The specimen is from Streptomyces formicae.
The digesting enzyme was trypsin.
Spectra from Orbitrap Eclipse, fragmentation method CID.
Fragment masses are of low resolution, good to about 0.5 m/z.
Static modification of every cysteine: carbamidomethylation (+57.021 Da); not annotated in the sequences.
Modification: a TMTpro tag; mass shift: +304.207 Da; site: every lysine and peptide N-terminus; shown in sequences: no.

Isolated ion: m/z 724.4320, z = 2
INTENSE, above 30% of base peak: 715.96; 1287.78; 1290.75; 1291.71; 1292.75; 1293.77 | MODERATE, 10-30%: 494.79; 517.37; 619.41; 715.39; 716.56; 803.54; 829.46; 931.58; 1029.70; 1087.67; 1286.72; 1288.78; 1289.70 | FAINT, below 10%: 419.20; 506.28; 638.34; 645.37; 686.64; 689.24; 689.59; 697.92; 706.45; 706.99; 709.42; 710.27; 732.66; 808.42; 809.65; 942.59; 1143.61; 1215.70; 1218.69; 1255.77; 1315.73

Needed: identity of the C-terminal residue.
Residue: arginine (R).

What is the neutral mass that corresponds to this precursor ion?
Neutral mass = 2 × (m/z − 1.00728) = 1446.849 Da.

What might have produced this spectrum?
NSLLAQGVSVR - 0.99

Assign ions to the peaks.
y(5) 517.37
y(6) 645.37
y(8) 829.46
y(9) 942.59
y(10) 1029.70
b(1) 419.20
b(2) 506.28
b(3) 619.41
b(4) 732.66
b(5) 803.54
b(6) 931.58
b(8) 1087.67
b(10)-H2O 1255.77

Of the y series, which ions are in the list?
y5, y6, y8, y9 and y10.

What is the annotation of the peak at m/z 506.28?
The ion b(2) accounts for m/z 506.28: the first 2 residues (NS), charge 1+.